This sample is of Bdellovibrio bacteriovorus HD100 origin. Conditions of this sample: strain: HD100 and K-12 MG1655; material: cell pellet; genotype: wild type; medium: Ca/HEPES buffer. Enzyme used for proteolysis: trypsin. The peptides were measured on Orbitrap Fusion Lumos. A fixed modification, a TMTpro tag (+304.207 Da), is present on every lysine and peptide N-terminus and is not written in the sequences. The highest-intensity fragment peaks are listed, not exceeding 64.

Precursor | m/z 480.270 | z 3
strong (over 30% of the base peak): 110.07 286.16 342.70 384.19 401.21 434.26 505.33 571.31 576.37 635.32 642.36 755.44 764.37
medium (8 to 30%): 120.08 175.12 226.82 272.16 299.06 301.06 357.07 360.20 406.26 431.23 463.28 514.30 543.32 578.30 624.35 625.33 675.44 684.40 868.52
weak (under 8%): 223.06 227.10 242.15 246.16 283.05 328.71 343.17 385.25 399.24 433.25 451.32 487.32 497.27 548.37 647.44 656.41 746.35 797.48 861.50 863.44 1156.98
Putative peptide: TVAVEGFANAR - 99%
PTMs: only the fixed ones
Monoisotopic mass: 1437.7901 Da
Bond coverage: 10 of 10
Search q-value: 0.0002
Organism: Bdellovibrio bacteriovorus
Fragment annotation: 120.08 -> imm F, 175.12 -> y1, 246.16 -> y2, 343.17 -> y3-NH3, 360.20 -> y3, 406.26 -> b1, 431.23 -> y4, 487.32 -> b2-H2O, 505.33 -> b2, 548.37 -> a3, 576.37 -> b3, 578.30 -> y5, 635.32 -> y6, 647.44 -> a4, 675.44 -> b4, 746.35 -> y7-H2O, 764.37 -> y7, 861.50 -> b6, 863.44 -> y8
Probably co-isolated: EHLLQLPER, charge 3, m/z 480.28; its peaks: 401.21 -> y3, 514.30 -> y4, 571.31 -> b2, 642.36 -> y5, 684.40 -> b3, 755.44 -> y6, 797.48 -> b4, 868.52 -> y7